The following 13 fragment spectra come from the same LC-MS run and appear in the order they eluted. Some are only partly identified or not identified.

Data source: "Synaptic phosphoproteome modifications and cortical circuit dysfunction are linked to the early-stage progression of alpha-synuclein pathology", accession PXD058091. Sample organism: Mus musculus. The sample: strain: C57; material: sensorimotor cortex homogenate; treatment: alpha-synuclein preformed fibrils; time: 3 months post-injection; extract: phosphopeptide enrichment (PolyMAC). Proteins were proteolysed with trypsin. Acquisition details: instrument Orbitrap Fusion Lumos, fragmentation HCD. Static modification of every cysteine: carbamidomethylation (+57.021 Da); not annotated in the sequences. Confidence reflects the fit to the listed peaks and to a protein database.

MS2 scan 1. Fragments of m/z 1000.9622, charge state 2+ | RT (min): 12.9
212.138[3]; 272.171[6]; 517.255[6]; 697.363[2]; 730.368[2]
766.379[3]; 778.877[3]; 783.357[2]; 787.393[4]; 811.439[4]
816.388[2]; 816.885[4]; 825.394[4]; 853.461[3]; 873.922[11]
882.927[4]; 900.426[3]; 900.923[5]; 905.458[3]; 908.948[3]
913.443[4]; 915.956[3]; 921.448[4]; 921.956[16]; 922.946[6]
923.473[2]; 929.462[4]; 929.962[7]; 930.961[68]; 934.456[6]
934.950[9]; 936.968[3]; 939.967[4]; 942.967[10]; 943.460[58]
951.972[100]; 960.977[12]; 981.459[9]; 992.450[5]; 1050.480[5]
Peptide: ISENPRRS(+79.97)PTHEMNPR
Match probability: 95%
Calculated monoisotopic mass: 1999.9048 Da
Backbone bonds with an ion: 6 of 15
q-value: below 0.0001
Precursor neutral mass: 1999.910 Da
Fragment annotation:
212.138[3] unknown; 272.171[6] y2+; 517.255[6] y4+; 697.363[2] b6+; 730.368[2] y12-H3PO4++
766.379[3] unknown; 778.877[3] unknown; 783.357[2] y6+; 787.393[4] y13-H3PO4++; 811.439[4] unknown
816.388[2] b14-H3PO4++; 816.885[4] b14-H3PO4++ iso1; 825.394[4] unknown; 853.461[3] b7+; 873.922[11] unknown
882.927[4] unknown; 900.426[3] unknown; 900.923[5] unknown; 905.458[3] unknown; 908.948[3] unknown
913.443[4] unknown; 915.956[3] unknown; 921.448[4] unknown; 921.956[16] unknown; 922.946[6] unknown
923.473[2] unknown; 929.462[4] unknown; 929.962[7] unknown; 930.961[68] unknown; 934.456[6] unknown
934.950[9] unknown; 936.968[3] unknown; 939.967[4] unknown; 942.967[10] unknown; 943.460[58] unknown
951.972[100] p-H3PO4++; 960.977[12] unknown; 981.459[9] y8+; 992.450[5] p-NH3++; 1050.480[5] y9-H3PO4+

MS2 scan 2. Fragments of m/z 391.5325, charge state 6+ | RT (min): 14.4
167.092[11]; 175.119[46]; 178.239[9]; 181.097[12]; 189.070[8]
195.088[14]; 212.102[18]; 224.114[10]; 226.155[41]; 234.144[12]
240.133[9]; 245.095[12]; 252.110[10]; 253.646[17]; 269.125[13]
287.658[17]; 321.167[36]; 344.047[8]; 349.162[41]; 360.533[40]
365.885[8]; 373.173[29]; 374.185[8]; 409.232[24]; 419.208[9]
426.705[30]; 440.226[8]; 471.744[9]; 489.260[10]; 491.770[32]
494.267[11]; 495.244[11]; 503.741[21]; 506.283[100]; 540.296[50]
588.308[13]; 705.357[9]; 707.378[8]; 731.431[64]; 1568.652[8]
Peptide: M(+15.99)PGGPKPGGGPGMGAPGGHPKPPHR
Match probability: 85%
Calculated monoisotopic mass: 2343.1477 Da
Backbone bonds with an ion: 9 of 24
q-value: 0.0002
Precursor neutral mass: 2343.151 Da
Fragment annotation:
167.092[11] GH-CO internal; 175.119[46] y1+; 178.239[9] unknown; 181.097[12] b2-CH4SO+; 189.070[8] GM internal
195.088[14] GH internal; 212.102[18] PGG internal; 224.114[10] unknown; 226.155[41] PK internal; 234.144[12] unknown
240.133[9] unknown; 245.095[12] b2+; 252.110[10] GGH internal; 253.646[17] y4++; 269.125[13] PGGG internal
287.658[17] unknown; 321.167[36] unknown; 344.047[8] unknown; 349.162[41] PGGH internal; 360.533[40] y10+++
365.885[8] unknown; 373.173[29] unknown; 374.185[8] unknown; 409.232[24] y3+; 419.208[9] unknown
426.705[30] b10++; 440.226[8] unknown; 471.744[9] unknown; 489.260[10] y4-NH3+; 491.770[32] y9++
494.267[11] unknown; 495.244[11] unknown; 503.741[21] b12++; 506.283[100] y4+; 540.296[50] y10++
588.308[13] unknown; 705.357[9] unknown; 707.378[8] unknown; 731.431[64] y6+; 1568.652[8] unknown

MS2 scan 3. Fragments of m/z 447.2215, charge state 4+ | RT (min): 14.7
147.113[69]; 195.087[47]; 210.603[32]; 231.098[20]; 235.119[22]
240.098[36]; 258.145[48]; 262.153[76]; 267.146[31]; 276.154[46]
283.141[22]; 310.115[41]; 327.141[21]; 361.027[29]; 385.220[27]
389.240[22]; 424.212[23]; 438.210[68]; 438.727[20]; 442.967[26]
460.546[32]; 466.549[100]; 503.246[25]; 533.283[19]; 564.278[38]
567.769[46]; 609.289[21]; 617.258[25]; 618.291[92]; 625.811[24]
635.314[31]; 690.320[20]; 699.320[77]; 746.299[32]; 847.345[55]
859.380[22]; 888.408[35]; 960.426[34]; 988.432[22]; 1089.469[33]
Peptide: HGDKLTEEERSDLEK
Match probability: 99%
Calculated monoisotopic mass: 1784.8541 Da
Backbone bonds with an ion: 10 of 14
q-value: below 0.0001
Precursor neutral mass: 1784.857 Da
Fragment annotation:
147.113[69] y1+; 195.087[47] b2+; 210.603[32] b4-H2O++; 231.098[20] TE internal; 235.119[22] unknown
240.098[36] unknown; 258.145[48] y2-H2O+; 262.153[76] unknown; 267.146[31] b5-H2O++; 276.154[46] y2+
283.141[22] unknown; 310.115[41] b3+; 327.141[21] unknown; 361.027[29] unknown; 385.220[27] unknown
389.240[22] y3+; 424.212[23] unknown; 438.210[68] b4+; 438.727[20] y7++; 442.967[26] p-NH3++++
460.546[32] unknown; 466.549[100] b12+++; 503.246[25] y8++; 533.283[19] b5-H2O+; 564.278[38] unknown
567.769[46] y9++; 609.289[21] y10-H2O++; 617.258[25] unknown; 618.291[92] y10++; 625.811[24] unknown
635.314[31] b6-NH3+; 690.320[20] b12-H2O++; 699.320[77] b12++; 746.299[32] unknown; 847.345[55] unknown
859.380[22] unknown; 888.408[35] unknown; 960.426[34] unknown; 988.432[22] unknown; 1089.469[33] unknown

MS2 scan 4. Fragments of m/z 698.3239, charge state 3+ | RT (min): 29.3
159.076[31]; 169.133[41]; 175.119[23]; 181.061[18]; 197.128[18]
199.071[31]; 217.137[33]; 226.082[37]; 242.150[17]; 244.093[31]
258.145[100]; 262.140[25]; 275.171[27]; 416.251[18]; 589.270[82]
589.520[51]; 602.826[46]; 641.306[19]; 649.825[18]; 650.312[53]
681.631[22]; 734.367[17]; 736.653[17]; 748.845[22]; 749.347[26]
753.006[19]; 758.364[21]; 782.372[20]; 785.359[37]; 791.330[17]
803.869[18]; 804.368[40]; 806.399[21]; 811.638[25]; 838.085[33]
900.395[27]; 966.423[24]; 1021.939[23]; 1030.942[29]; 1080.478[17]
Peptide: TGVIQTSTEQS(+79.97)FSKEDQK
Match probability: 50%
Next best: TGVIQTS(+79.97)TEQSFSKEDQK (confidence 15%); TGVIQT(+79.97)STEQSFSKEDQK (confidence 10%); TGVIQTST(+79.97)EQSFSKEDQK (confidence 10%)
Positional isomers that this scan does not fully resolve.
Precursor neutral mass: 2091.950 Da
Fragment annotation (best match):
159.076[31] b2+; 169.133[41] unknown; 175.119[23] unknown; 181.061[18] unknown; 197.128[18] unknown
199.071[31] unknown; 217.137[33] unknown; 226.082[37] unknown; 242.150[17] unknown; 244.093[31] unknown
258.145[100] b3+; 262.140[25] unknown; 275.171[27] y2+; 416.251[18] unknown; 589.270[82] unknown
589.520[51] unknown; 602.826[46] unknown; 641.306[19] unknown; 649.825[18] unknown; 650.312[53] unknown
681.631[22] unknown; 734.367[17] y6+; 736.653[17] unknown; 748.845[22] y13-H3PO4++; 749.347[26] y13-H3PO4++ iso1
753.006[19] unknown; 758.364[21] unknown; 782.372[20] unknown; 785.359[37] unknown; 791.330[17] unknown
803.869[18] unknown; 804.368[40] unknown; 806.399[21] unknown; 811.638[25] unknown; 838.085[33] unknown
900.395[27] unknown; 966.423[24] unknown; 1021.939[23] unknown; 1030.942[29] unknown; 1080.478[17] unknown

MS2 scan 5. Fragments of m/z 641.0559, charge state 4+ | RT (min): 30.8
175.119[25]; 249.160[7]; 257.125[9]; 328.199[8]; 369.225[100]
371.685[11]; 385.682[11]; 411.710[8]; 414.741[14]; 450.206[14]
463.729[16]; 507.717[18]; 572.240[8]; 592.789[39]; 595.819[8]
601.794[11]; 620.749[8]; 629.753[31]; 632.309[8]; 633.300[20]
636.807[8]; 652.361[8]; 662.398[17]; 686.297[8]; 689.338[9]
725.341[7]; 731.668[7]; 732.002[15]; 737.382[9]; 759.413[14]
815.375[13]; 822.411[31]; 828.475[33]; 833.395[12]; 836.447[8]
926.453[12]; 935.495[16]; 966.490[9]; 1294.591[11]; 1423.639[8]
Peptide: ERYPSHEDEDLPPRNEIDPPR
Match probability: 90%
Calculated monoisotopic mass: 2560.1942 Da
Backbone bonds with an ion: 9 of 20
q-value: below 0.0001
Precursor neutral mass: 2560.194 Da
Fragment annotation:
175.119[25] y1+; 249.160[7] unknown; 257.125[9] unknown; 328.199[8] unknown; 369.225[100] y3+
371.685[11] unknown; 385.682[11] b6++; 411.710[8] y7-H2O++; 414.741[14] unknown; 450.206[14] b7++
463.729[16] unknown; 507.717[18] b8++; 572.240[8] b9++; 592.789[39] unknown; 595.819[8] y10++
601.794[11] unknown; 620.749[8] b10-H2O++; 629.753[31] b10++; 632.309[8] unknown; 633.300[20] b5+
636.807[8] unknown; 652.361[8] y11++; 662.398[17] unknown; 686.297[8] b11++; 689.338[9] unknown
725.341[7] unknown; 731.668[7] b18+++; 732.002[15] b18+++ iso1; 737.382[9] unknown; 759.413[14] unknown
815.375[13] unknown; 822.411[31] y7-H2O+; 828.475[33] unknown; 833.395[12] unknown; 836.447[8] unknown
926.453[12] unknown; 935.495[16] unknown; 966.490[9] unknown; 1294.591[11] unknown; 1423.639[8] unknown

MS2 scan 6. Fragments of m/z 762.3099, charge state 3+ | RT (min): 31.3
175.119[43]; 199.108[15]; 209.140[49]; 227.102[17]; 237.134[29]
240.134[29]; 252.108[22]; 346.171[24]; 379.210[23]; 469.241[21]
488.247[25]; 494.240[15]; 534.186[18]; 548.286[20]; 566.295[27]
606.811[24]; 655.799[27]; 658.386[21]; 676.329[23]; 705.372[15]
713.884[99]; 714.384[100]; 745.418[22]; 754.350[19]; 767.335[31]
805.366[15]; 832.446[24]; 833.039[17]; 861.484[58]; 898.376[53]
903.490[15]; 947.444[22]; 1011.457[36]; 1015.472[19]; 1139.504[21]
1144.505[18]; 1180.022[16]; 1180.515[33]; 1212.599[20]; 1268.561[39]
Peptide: NHPGS(+79.97)DTS(+79.97)PEAEASSGGGGVALK
Match probability: 30%
Next best: NHPGSDT(+79.97)S(+79.97)PEAEASSGGGGVALK (confidence 25%)
Positional isomers that this scan does not fully resolve.
Precursor neutral mass: 2283.908 Da
Fragment annotation (best match):
175.119[43] unknown; 199.108[15] unknown; 209.140[49] unknown; 227.102[17] unknown; 237.134[29] unknown
240.134[29] unknown; 252.108[22] b2+; 346.171[24] unknown; 379.210[23] unknown; 469.241[21] unknown
488.247[25] unknown; 494.240[15] unknown; 534.186[18] unknown; 548.286[20] unknown; 566.295[27] unknown
606.811[24] unknown; 655.799[27] unknown; 658.386[21] y8+; 676.329[23] unknown; 705.372[15] unknown
713.884[99] unknown; 714.384[100] unknown; 745.418[22] y9+; 754.350[19] unknown; 767.335[31] unknown
805.366[15] unknown; 832.446[24] y10+; 833.039[17] unknown; 861.484[58] unknown; 898.376[53] unknown
903.490[15] y11+; 947.444[22] unknown; 1011.457[36] unknown; 1015.472[19] unknown; 1139.504[21] unknown
1144.505[18] unknown; 1180.022[16] unknown; 1180.515[33] unknown; 1212.599[20] unknown; 1268.561[39] unknown

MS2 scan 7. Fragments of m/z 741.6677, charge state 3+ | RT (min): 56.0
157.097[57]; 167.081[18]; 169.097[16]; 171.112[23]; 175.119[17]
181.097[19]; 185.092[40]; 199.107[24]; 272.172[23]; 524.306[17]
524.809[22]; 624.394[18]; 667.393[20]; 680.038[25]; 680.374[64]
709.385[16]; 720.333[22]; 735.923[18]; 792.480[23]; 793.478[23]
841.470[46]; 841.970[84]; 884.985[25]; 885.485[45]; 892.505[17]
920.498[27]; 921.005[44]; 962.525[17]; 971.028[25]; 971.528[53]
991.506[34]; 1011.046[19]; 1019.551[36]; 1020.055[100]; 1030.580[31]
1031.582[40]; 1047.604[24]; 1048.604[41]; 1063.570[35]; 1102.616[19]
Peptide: HEGLAET(+79.97)PETSPESLSFSPK
Match probability: 45%
Next best: HEGLAETPETS(+79.97)PESLSFSPK (confidence 10%)
Positional isomers that this scan does not fully resolve.
Precursor neutral mass: 2221.981 Da
Fragment annotation (best match):
157.097[57] y3-H2O++; 167.081[18] unknown; 169.097[16] unknown; 171.112[23] unknown; 175.119[17] unknown
181.097[19] unknown; 185.092[40] unknown; 199.107[24] unknown; 272.172[23] unknown; 524.306[17] unknown
524.809[22] unknown; 624.394[18] unknown; 667.393[20] unknown; 680.038[25] unknown; 680.374[64] unknown
709.385[16] unknown; 720.333[22] b7-H3PO4+; 735.923[18] unknown; 792.480[23] unknown; 793.478[23] unknown
841.470[46] unknown; 841.970[84] unknown; 884.985[25] unknown; 885.485[45] unknown; 892.505[17] unknown
920.498[27] unknown; 921.005[44] unknown; 962.525[17] unknown; 971.028[25] unknown; 971.528[53] unknown
991.506[34] y9+; 1011.046[19] unknown; 1019.551[36] unknown; 1020.055[100] unknown; 1030.580[31] unknown
1031.582[40] unknown; 1047.604[24] unknown; 1048.604[41] unknown; 1063.570[35] unknown; 1102.616[19] unknown

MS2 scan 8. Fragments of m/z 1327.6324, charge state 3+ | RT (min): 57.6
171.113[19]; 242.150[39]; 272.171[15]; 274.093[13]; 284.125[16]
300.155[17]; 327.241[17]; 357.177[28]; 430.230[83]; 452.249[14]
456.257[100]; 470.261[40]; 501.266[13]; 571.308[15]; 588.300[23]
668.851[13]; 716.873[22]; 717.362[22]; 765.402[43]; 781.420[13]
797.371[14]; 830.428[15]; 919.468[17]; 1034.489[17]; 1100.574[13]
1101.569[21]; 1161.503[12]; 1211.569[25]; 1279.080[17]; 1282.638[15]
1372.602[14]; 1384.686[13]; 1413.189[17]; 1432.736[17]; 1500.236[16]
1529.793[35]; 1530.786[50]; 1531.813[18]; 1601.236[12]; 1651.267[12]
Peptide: IGALDLTNSSSSSSPTTTTHSPAAS(+79.97)PPPHTAVLESAPADK
Match probability: 35%
Next best: IGALDLTNSSSSSSPTTTTHS(+79.97)PAASPPPHTAVLESAPADK (confidence 15%); IGALDLTNSSSSSS(+79.97)PTTTTHSPAASPPPHTAVLESAPADK (confidence 15%)
Positional isomers that this scan does not fully resolve.
Precursor neutral mass: 3979.875 Da
Fragment annotation (best match):
171.113[19] b2+; 242.150[39] b3+; 272.171[15] unknown; 274.093[13] unknown; 284.125[16] PAD internal
300.155[17] ALD internal; 327.241[17] unknown; 357.177[28] GALD internal; 430.230[83] y4+; 452.249[14] b5-H2O+
456.257[100] unknown; 470.261[40] b5+; 501.266[13] y5+; 571.308[15] unknown; 588.300[23] y6+
668.851[13] unknown; 716.873[22] y14++; 717.362[22] unknown; 765.402[43] y15++; 781.420[13] unknown
797.371[14] unknown; 830.428[15] y8+; 919.468[17] y19-H3PO4++; 1034.489[17] unknown; 1100.574[13] unknown
1101.569[21] y11+; 1161.503[12] unknown; 1211.569[25] unknown; 1279.080[17] unknown; 1282.638[15] unknown
1372.602[14] unknown; 1384.686[13] unknown; 1413.189[17] unknown; 1432.736[17] y14+; 1500.236[16] unknown
1529.793[35] y15+; 1530.786[50] y15+ iso1; 1531.813[18] unknown; 1601.236[12] unknown; 1651.267[12] unknown

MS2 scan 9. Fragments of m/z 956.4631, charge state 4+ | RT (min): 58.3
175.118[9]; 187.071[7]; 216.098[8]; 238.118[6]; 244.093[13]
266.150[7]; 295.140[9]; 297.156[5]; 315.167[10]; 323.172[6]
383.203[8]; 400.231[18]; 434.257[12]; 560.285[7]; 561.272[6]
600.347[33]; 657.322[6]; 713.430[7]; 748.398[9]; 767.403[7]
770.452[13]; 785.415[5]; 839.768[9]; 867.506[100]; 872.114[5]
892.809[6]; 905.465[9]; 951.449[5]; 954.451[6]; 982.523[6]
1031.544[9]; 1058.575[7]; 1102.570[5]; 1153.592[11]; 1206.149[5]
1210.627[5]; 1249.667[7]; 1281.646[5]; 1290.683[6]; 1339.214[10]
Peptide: GEGVSQVGPGT(+79.97)PPAPES(+79.97)PRKPISGVQGNDPGISLPQR
Match probability: 75%
Next best: GEGVSQVGPGT(+79.97)PPAPESPRKPIS(+79.97)GVQGNDPGISLPQR (confidence 5%); GEGVS(+79.97)QVGPGTPPAPES(+79.97)PRKPISGVQGNDPGISLPQR (confidence 5%)
Positional isomers that this scan does not fully resolve.
Precursor neutral mass: 3821.823 Da
Fragment annotation (best match):
175.118[9] y1+; 187.071[7] b2+; 216.098[8] a3+; 238.118[6] unknown; 244.093[13] b3+
266.150[7] PPA internal; 295.140[9] unknown; 297.156[5] VSQ-H2O internal; 315.167[10] VSQ internal; 323.172[6] unknown
383.203[8] y3-NH3+; 400.231[18] y3+; 434.257[12] y8++; 560.285[7] unknown; 561.272[6] unknown
600.347[33] y5+; 657.322[6] b7+; 713.430[7] y6+; 748.398[9] unknown; 767.403[7] unknown
770.452[13] y7+; 785.415[5] unknown; 839.768[9] unknown; 867.506[100] y8+; 872.114[5] unknown
892.809[6] unknown; 905.465[9] unknown; 951.449[5] b11-H3PO4+; 954.451[6] unknown; 982.523[6] y9+
1031.544[9] unknown; 1058.575[7] y20++; 1102.570[5] unknown; 1153.592[11] y11+; 1206.149[5] y23-H3PO4++
1210.627[5] unknown; 1249.667[7] unknown; 1281.646[5] y12+; 1290.683[6] unknown; 1339.214[10] unknown

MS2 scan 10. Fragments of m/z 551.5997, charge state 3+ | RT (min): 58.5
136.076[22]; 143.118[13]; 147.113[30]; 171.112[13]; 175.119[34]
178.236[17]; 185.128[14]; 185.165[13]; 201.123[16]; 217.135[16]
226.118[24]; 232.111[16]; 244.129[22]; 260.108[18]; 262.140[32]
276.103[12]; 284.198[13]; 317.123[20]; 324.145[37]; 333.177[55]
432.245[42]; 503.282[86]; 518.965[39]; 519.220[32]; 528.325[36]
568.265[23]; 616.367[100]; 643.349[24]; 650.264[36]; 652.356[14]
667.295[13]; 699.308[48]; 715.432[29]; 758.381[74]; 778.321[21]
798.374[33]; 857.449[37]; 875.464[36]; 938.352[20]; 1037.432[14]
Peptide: DKSGMMQCVIAVADK
Match probability: 99%
Calculated monoisotopic mass: 1651.7732 Da
Backbone bonds with an ion: 11 of 14
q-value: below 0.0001
Precursor neutral mass: 1651.777 Da
Fragment annotation:
136.076[22] unknown; 143.118[13] AV-CO internal; 147.113[30] y1+; 171.112[13] AV internal; 175.119[34] unknown
178.236[17] unknown; 185.128[14] IA internal; 185.165[13] unknown; 201.123[16] unknown; 217.135[16] unknown
226.118[24] b2-H2O+; 232.111[16] MQ-CO internal; 244.129[22] b2+; 260.108[18] MQ internal; 262.140[32] y2+
276.103[12] SGM internal; 284.198[13] VIA internal; 317.123[20] b6-NH3++; 324.145[37] unknown; 333.177[55] y3+
432.245[42] y4+; 503.282[86] y5+; 518.965[39] unknown; 519.220[32] b5+; 528.325[36] unknown
568.265[23] unknown; 616.367[100] y6+; 643.349[24] unknown; 650.264[36] b6+; 652.356[14] unknown
667.295[13] unknown; 699.308[48] unknown; 715.432[29] y7+; 758.381[74] unknown; 778.321[21] b7+
798.374[33] unknown; 857.449[37] y8-H2O+; 875.464[36] y8+; 938.352[20] b8+; 1037.432[14] unknown

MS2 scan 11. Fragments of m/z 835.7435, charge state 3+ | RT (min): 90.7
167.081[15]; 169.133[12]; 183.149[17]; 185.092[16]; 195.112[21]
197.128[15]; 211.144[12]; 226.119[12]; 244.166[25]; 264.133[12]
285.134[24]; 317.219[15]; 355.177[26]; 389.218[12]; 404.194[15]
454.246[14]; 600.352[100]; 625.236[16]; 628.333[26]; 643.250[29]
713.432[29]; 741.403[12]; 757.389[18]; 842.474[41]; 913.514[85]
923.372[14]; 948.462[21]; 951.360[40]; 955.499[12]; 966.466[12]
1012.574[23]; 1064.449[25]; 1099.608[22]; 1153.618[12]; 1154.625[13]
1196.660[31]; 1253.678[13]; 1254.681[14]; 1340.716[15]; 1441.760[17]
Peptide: FHDSSS(+79.97)PLLTSGPSVAELPWAVK
Match probability: 60%
Next best: FHDSS(+79.97)SPLLTSGPSVAELPWAVK (confidence 20%); FHDS(+79.97)SSPLLTSGPSVAELPWAVK (confidence 15%)
Positional isomers that this scan does not fully resolve.
Precursor neutral mass: 2504.209 Da
Fragment annotation (best match):
167.081[15] PS-H2O internal; 169.133[12] unknown; 183.149[17] PL-CO internal; 185.092[16] PS internal; 195.112[21] unknown
197.128[15] unknown; 211.144[12] PL internal; 226.119[12] unknown; 244.166[25] unknown; 264.133[12] unknown
285.134[24] b2+; 317.219[15] y3+; 355.177[26] PWA internal; 389.218[12] unknown; 404.194[15] unknown
454.246[14] PWAV internal; 600.352[100] y5+; 625.236[16] unknown; 628.333[26] unknown; 643.250[29] b6-H3PO4+
713.432[29] y6+; 741.403[12] unknown; 757.389[18] unknown; 842.474[41] y7+; 913.514[85] y8+
923.372[14] unknown; 948.462[21] unknown; 951.360[40] b8+; 955.499[12] unknown; 966.466[12] b9-H3PO4+
1012.574[23] y9+; 1064.449[25] b9+; 1099.608[22] y10+; 1153.618[12] unknown; 1154.625[13] unknown
1196.660[31] y11+; 1253.678[13] y12+; 1254.681[14] y12+ iso1; 1340.716[15] y13+; 1441.760[17] y14+

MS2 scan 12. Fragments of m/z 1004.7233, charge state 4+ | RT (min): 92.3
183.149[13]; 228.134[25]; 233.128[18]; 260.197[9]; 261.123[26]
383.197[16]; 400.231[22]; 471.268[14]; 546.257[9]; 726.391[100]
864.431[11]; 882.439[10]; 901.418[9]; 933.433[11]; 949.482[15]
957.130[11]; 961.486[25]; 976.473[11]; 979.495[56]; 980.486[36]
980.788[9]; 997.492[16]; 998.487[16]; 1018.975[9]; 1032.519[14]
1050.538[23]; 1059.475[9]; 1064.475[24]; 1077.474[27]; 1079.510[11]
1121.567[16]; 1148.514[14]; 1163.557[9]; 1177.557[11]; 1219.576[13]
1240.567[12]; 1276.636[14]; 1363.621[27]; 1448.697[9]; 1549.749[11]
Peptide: YPLGDGCSTLLADVLQTHNTVFQEHAAPSS(+79.97)PGTAPAGR
Match probability: 70%
Next best: YPLGDGCSTLLADVLQTHNTVFQEHAAPS(+79.97)SPGTAPAGR (confidence 20%)
Positional isomers that this scan does not fully resolve.
Precursor neutral mass: 4014.864 Da
Fragment annotation (best match):
183.149[13] unknown; 228.134[25] unknown; 233.128[18] a2+; 260.197[9] unknown; 261.123[26] b2+
383.197[16] unknown; 400.231[22] y4+; 471.268[14] y5+; 546.257[9] b5+; 726.391[100] y8+
864.431[11] unknown; 882.439[10] y10-H3PO4+; 901.418[9] unknown; 933.433[11] unknown; 949.482[15] unknown
957.130[11] unknown; 961.486[25] unknown; 976.473[11] unknown; 979.495[56] y11-H3PO4+; 980.486[36] unknown
980.788[9] unknown; 997.492[16] unknown; 998.487[16] unknown; 1018.975[9] unknown; 1032.519[14] unknown
1050.538[23] y12-H3PO4+; 1059.475[9] unknown; 1064.475[24] b10+; 1077.474[27] y11+; 1079.510[11] unknown
1121.567[16] y13-H3PO4+; 1148.514[14] y12+; 1163.557[9] unknown; 1177.557[11] b11+; 1219.576[13] unknown
1240.567[12] unknown; 1276.636[14] unknown; 1363.621[27] b13+; 1448.697[9] unknown; 1549.749[11] unknown

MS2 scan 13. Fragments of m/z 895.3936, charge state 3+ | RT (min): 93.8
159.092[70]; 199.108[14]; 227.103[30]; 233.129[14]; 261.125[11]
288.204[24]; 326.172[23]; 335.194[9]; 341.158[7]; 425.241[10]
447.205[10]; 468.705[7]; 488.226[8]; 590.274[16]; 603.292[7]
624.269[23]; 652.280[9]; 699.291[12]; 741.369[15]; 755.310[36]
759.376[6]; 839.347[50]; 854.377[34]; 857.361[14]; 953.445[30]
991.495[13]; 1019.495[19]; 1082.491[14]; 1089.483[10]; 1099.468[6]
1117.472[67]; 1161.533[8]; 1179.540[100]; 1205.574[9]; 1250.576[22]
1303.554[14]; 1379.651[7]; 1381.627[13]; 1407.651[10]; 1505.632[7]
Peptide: RDS(+79.97)FIGTPYWMAPEVVMCETSK
Match probability: 99%
Calculated monoisotopic mass: 2683.1522 Da
Backbone bonds with an ion: 12 of 21
Precursor neutral mass: 2683.159 Da
Fragment annotation:
159.092[70] y3-H2O++; 199.108[14] TP internal; 227.103[30] PE internal; 233.129[14] PY-CO internal; 261.125[11] PY internal
288.204[24] unknown; 326.172[23] PEV internal; 335.194[9] y3+; 341.158[7] b3-H3PO4+; 425.241[10] PEVV internal
447.205[10] y4-NH3+; 468.705[7] b8-H2O++; 488.226[8] b4-H3PO4+; 590.274[16] y10++; 603.292[7] b10-H3PO4++
624.269[23] y5+; 652.280[9] b10++; 699.291[12] b5+; 741.369[15] unknown; 755.310[36] y6+
759.376[6] b7-H3PO4+; 839.347[50] b7-H2O+; 854.377[34] y7+; 857.361[14] b7+; 953.445[30] y8+
991.495[13] unknown; 1019.495[19] b9-H3PO4+; 1082.491[14] y9+; 1089.483[10] a9+; 1099.468[6] b9-H2O+
1117.472[67] b9+; 1161.533[8] y10-H2O+; 1179.540[100] y10+; 1205.574[9] b10-H3PO4+; 1250.576[22] y11+
1303.554[14] b10+; 1379.651[7] unknown; 1381.627[13] y12+; 1407.651[10] b12-H3PO4+; 1505.632[7] b12+